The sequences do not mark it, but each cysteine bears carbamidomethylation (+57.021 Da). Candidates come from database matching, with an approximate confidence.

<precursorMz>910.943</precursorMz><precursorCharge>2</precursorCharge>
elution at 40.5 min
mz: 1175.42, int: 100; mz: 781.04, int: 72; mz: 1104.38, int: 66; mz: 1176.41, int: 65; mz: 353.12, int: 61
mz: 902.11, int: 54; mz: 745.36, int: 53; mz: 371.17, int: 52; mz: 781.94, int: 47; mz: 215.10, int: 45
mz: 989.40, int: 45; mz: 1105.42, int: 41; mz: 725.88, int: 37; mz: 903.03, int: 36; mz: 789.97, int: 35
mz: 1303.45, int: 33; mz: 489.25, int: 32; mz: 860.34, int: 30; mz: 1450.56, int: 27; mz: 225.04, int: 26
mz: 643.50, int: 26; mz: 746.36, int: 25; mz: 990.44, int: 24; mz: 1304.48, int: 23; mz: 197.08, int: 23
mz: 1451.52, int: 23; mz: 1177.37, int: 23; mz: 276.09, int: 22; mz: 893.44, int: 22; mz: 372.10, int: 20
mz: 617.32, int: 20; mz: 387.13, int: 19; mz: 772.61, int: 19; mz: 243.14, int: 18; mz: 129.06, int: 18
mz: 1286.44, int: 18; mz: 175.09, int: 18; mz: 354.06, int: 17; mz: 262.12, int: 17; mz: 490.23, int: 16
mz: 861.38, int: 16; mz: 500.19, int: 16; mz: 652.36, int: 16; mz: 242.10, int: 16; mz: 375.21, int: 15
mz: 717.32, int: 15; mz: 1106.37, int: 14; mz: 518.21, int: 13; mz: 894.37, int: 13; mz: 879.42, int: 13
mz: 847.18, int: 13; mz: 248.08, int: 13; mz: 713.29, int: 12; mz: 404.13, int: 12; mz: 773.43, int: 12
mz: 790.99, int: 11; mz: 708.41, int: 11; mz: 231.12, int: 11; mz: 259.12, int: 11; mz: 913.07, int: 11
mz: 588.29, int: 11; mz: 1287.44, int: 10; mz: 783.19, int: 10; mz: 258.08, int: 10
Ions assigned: y1+ at 175.09, y2+ at 262.12, y3+ at 375.21, y4+ at 489.25, y5+ at 617.32, y6+ at 745.36, y7+ at 860.34, y8+ at 989.40, y9+ at 1104.38, y10+ at 1175.42, y10++ at 588.29, y11+ at 1303.45, y11++ at 652.36, y12+ at 1450.56, y12++ at 725.88, y13++ at 789.97, b2+ at 243.14, b3+ at 371.17, b4+ at 518.21, b6+ at 717.32, b2-H2O+ at 225.04, b3-H2O+ at 353.12, b4-H2O+ at 500.19, a2+ at 215.10, precursor-H2O++ at 902.11, y6+ M+1 at 746.36, y7+ M+1 at 861.38, y8+ M+1 at 990.44, y9+ M+1 at 1105.42, y10+ M+1 at 1176.41, y11+ M+1 at 1304.48, y12+ M+1 at 1451.52
Rank 1: EIQFQADEDQKNLSR
Certainty: 0.99
Alternatives: none close
Formula: C76H121N23O29; Theoretical neutral mass: 1819.8701 Da; Bonds covered: 13 of 14; Observed mass: 1819.871 Da

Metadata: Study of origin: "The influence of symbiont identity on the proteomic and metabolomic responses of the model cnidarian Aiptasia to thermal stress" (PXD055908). In terms of species, the sample is from Exaiptasia diaphana. The sample: material: host tissue fraction (symbionts removed). The peptides come from proteins digested with trypsin. Fragmentation was carried out by HCD, with Orbitrap Fusion Lumos as the instrument. Expect fragment mass errors of up to 0.5 m/z.